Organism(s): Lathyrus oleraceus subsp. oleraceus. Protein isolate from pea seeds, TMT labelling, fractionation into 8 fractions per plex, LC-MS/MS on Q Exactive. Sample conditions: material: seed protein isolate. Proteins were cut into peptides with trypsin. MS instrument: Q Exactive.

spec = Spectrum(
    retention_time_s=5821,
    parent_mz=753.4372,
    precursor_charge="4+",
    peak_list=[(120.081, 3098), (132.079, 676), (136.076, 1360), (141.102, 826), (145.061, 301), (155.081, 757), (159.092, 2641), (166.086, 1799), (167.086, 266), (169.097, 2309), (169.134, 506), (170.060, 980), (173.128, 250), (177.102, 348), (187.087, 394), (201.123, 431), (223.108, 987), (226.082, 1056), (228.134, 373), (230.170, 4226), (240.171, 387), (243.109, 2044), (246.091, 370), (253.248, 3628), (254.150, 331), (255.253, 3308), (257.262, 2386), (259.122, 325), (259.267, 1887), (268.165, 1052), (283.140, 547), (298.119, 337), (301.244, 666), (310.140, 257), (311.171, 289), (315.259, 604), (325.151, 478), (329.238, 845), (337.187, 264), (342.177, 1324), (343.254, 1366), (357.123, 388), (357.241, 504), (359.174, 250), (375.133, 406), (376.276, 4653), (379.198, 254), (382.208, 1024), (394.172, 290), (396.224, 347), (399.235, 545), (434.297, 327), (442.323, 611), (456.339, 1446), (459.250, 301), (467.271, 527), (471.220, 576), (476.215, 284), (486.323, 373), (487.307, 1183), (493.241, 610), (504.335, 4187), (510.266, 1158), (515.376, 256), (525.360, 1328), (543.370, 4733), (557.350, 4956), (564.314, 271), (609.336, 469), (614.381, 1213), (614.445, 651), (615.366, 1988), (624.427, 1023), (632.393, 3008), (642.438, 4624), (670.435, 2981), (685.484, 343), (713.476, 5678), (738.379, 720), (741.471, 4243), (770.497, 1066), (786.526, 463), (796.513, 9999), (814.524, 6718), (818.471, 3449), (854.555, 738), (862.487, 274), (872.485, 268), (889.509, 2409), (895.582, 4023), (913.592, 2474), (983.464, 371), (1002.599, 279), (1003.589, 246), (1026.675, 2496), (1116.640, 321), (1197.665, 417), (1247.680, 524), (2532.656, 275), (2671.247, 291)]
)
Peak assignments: 376.276 y1, 504.335 y2, 632.393 y3, 818.471 y4, 889.509 y5, 1002.599 y6, 1116.640 y7, 1247.680 y8, 343.254 b1, 456.339 b2, 543.370 b3, 642.438 b4, 713.476 b5, 814.524 b6, 913.592 b7, 1026.675 b8, 486.323 y2-H2O, 487.307 y2-NH3, 614.381 y3-H2O, 615.366 y3-NH3, 872.485 y5-NH3, 525.360 b3-H2O, 624.427 b4-H2O, 796.513 b6-H2O, 895.582 b7-H2O, 315.259 a1, 515.376 a3, 614.445 a4, 685.484 a5, 786.526 a6, 141.102 int(PA-CO), 169.097 int(PA), 173.128 int(LS-CO), 201.123 int(LS), 228.134 int(QV), 243.109 int(NQ), 246.091 int(MN), 268.165 int(PAV), 342.177 int(VNQ), 357.123 int(EMN-H2O), 359.174 int(MNL), 375.133 int(EMN), 382.208 int(PAVN), 471.220 int(NQVE), 510.266 int(PAVNQ), 609.336 int(PAVNQV), 159.092 Imm-W, 230.170 tag ion
Assignment: [TMT6plex]-LLSVATVLPAVNQVEMNLAWQQK[TMT6plex]
Assignment confidence: 99%
Also possible: none in contention
PTMs: a TMT 6/10/11-plex tag on the N-terminus and a TMT 6/10/11-plex tag on K23 | Elemental formula: C131[13C]8H230N32[15N]2O37S | Bonds covered: 16 of 22